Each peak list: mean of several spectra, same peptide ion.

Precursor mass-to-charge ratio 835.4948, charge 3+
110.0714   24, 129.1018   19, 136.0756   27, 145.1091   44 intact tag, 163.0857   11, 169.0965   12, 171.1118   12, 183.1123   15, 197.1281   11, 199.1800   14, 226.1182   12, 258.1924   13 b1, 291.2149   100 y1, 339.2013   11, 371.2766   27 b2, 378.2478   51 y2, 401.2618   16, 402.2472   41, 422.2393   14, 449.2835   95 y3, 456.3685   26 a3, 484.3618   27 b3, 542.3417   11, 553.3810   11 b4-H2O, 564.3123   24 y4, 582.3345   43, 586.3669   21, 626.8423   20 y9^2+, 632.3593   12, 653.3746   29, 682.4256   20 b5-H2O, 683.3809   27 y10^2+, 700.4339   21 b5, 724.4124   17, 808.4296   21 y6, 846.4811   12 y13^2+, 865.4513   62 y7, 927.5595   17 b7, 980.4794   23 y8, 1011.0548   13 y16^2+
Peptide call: [+144.1021]-ILISELNVILK[+144.1021]DGPFDASK[+144.1021]
Probability correct: 99%
Runners-up: none in contention
PTMs: an iTRAQ 4-plex tag on the N-terminus, an iTRAQ 4-plex tag on K11 and an iTRAQ 4-plex tag on K19; Chemical formula: C107[13C]9H194N25[15N]3O32; Intensity explained: 64%; Bonds covered: 15 of 18; Stretches of unproven order: S4-E5, V8-I9, P14-F15

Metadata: Origin (species): Plasmodium falciparum. For these spectra the fragmentation method was HCD.